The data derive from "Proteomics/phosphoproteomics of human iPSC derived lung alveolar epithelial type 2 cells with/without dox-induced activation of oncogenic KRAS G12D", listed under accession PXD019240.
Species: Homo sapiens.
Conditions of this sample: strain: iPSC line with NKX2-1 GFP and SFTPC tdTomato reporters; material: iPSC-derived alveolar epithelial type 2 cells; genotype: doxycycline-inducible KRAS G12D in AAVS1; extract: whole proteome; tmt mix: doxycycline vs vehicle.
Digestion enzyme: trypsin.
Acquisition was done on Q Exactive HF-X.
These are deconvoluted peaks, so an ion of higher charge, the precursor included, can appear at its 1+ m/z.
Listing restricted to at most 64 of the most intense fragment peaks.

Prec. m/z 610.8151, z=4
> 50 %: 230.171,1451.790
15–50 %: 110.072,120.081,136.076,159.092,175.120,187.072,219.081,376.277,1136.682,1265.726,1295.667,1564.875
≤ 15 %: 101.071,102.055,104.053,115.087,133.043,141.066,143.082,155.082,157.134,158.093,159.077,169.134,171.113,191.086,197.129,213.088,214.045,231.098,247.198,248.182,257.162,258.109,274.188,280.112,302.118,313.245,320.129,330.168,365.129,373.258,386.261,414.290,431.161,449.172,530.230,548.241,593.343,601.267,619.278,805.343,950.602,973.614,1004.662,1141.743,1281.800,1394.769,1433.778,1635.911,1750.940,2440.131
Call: M(ox)ATEVAADALGEEWK(tmt)GYVVR (99%)
Mods: oxidation on M1 and a TMT 6/10/11-plex tag on K15
Theoretical neutral mass: 2439.2307 Da
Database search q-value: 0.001
Source protein: Small ribosomal subunit protein eS6 (RPS6, P62753)
Position in protein: 32-51
Taxon: Homo sapiens
Residues the ladder does not order: M1-A2, G16-Y17
Peaks accounted for: 175.120 -> y1 | 274.188 -> y2 | 373.258 -> y3 | 593.343 -> y5 | 950.602 -> y6 | 1136.682 -> y7 | 1265.726 -> y8 | 1394.769 -> y9 | 1451.790 -> y10 | 1564.875 -> y11 | 1635.911 -> y12 | 1750.940 -> y13 | 219.081 -> b2 | 320.129 -> b3 | 449.172 -> b4 | 548.241 -> b5 | 619.278 -> b6 | 805.343 -> b8 | 158.093 -> y1-NH3 | 257.162 -> y2-NH3 | 1433.778 -> y10-H2O | 155.082 -> b2-CH4SO | 302.118 -> b3-H2O | 431.161 -> b4-H2O | 530.230 -> b5-H2O | 601.267 -> b6-H2O | 191.086 -> a2 | 115.087 -> int. AA-CO | 143.082 -> int. AA | 159.077 -> int. AD-CO | 171.113 -> int. VA | 187.072 -> int. AD | 213.088 -> int. TE-H2O | 231.098 -> int. TE | 258.109 -> int. AAD | 330.168 -> int. TEV | 102.055 -> immonium E | 104.053 -> immonium M | 136.076 -> immonium Y | 159.092 -> immonium W | 230.171 -> intact tag